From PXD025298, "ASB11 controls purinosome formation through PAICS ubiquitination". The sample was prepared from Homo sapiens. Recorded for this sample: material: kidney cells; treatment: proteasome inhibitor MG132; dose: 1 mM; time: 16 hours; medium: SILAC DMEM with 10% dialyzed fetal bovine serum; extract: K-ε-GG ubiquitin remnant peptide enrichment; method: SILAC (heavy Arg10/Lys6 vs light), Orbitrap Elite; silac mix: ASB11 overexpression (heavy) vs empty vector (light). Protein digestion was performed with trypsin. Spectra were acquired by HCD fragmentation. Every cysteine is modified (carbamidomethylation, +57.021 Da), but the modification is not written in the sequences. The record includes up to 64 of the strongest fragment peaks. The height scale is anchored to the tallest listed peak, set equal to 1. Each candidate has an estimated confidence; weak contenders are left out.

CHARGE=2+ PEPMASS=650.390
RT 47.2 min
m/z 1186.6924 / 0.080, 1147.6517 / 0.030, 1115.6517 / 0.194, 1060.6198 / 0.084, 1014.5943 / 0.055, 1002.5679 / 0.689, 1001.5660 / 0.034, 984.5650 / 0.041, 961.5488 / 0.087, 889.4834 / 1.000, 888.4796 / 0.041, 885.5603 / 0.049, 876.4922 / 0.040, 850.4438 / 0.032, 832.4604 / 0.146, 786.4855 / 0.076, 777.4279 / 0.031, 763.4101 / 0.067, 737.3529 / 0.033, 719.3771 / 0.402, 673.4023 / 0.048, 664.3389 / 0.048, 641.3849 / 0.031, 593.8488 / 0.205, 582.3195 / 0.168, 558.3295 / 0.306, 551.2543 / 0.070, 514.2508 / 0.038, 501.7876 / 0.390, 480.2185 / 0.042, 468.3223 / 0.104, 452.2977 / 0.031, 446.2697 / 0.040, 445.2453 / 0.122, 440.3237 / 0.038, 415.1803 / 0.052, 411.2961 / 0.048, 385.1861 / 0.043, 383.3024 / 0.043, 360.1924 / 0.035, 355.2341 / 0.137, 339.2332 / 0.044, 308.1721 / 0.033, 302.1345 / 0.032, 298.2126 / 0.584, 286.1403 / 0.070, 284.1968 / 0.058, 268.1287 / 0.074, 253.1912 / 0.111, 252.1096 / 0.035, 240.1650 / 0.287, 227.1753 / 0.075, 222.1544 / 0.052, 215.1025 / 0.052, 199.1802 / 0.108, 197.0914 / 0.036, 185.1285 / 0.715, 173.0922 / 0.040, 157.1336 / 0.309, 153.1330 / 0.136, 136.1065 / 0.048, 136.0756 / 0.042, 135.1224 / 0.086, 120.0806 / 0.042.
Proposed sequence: LAILGIHNEVSK[Label:13C(6)] (almost certain, 99%)
Elemental formula: C52[13C]6H100N16O17
Calculated mass: 1298.7654 Da
Backbone bonds with an ion: 10 of 11
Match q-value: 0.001
Protein match: Alpha-actinin-1 (ACTN1, P12814)
Position in protein: 566-577
Species: Homo sapiens
Precursor neutral mass: 1298.765 Da
Peak annotations: 153.1330 y1; 240.1650 y2; 339.2332 y3; 582.3195 y5; 719.3771 y6; 360.1924 y6++; 832.4604 y7; 889.4834 y8; 445.2453 y8++; 1002.5679 y9; 501.7876 y9++; 1115.6517 y10; 558.3295 y10++; 1186.6924 y11; 593.8488 y11++; 185.1285 b2; 298.2126 b3; 411.2961 b4; 468.3223 b5; 961.5488 b9; 1060.6198 b10; 1147.6517 b11; 135.1224 y1-H2O; 136.1065 y1-NH3; 222.1544 y2-H2O; 984.5650 y9-H2O; 157.1336 a2; 383.3024 a4; 440.3237 a5; 641.3849 prec-H2O++; 199.1802 int IL-CO; 227.1753 int IL; 252.1096 int HN; 284.1968 int ILG; 308.1721 int GIH; 355.2341 int AILG; 480.2185 int HNEV